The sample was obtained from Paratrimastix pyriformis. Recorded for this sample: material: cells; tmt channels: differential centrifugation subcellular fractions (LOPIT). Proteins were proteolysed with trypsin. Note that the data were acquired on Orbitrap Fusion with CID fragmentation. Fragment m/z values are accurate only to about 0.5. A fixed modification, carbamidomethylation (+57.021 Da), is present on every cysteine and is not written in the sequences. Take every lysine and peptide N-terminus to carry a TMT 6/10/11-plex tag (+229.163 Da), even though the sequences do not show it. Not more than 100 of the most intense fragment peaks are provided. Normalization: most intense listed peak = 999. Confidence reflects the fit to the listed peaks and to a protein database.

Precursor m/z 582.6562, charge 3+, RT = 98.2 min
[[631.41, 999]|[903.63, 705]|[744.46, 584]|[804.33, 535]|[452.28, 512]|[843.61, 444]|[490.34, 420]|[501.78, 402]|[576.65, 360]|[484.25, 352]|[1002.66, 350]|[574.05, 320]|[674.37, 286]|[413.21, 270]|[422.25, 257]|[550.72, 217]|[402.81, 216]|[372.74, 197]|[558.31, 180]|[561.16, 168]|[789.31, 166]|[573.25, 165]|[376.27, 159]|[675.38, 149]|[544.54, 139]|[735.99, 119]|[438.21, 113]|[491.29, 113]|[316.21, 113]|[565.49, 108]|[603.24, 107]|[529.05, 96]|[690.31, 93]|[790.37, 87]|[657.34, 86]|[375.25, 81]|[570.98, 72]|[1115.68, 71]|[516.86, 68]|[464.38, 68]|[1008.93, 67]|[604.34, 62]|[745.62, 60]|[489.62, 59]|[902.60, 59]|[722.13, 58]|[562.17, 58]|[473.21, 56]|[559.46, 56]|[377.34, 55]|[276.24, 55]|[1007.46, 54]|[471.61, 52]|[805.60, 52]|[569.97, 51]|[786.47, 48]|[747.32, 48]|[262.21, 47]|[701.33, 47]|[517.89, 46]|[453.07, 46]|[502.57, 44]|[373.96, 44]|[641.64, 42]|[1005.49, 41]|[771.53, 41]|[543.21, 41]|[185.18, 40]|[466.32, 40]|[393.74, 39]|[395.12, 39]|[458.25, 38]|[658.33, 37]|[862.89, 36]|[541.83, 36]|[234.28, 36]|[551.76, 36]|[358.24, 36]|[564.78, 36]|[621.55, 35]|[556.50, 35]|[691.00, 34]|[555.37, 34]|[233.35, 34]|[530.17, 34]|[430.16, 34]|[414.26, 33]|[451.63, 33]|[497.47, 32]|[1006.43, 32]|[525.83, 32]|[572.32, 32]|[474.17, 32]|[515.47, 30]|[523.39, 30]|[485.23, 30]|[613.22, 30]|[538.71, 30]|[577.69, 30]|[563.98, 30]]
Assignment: SFPEGGVVIFAHTR
Conf.: 99%
Modified residues: only the fixed ones
Matched intensity: 59%
Protein match: DEAD-box ATP-dependent RNA helicase 28 (PAPYR_582, A0ABQ8UTZ3)
Protein's organism: Paratrimastix pyriformis
Precursor neutral mass: 1744.947 Da
Order taken from the database: S1-F2, T13-R14
What each peak is:
276.24: y2
413.21: y3
484.25: y4
631.41: y5
316.21: y5++
744.46: y6
372.74: y6++
843.61: y7
422.25: y7++
529.05: y10++
464.38: b2
561.16: b3
690.31: b4
747.32: b5
804.33: b6
402.81: b6++
903.63: b7
452.28: b7++
1002.66: b8
501.78: b8++
1115.68: b9
558.31: b9++
735.99: b12++
466.32: y4-H2O
576.65: prec-H2O+++
414.26: y3 isotope
485.23: y4 isotope
562.17: b3 isotope
745.62: y6 isotope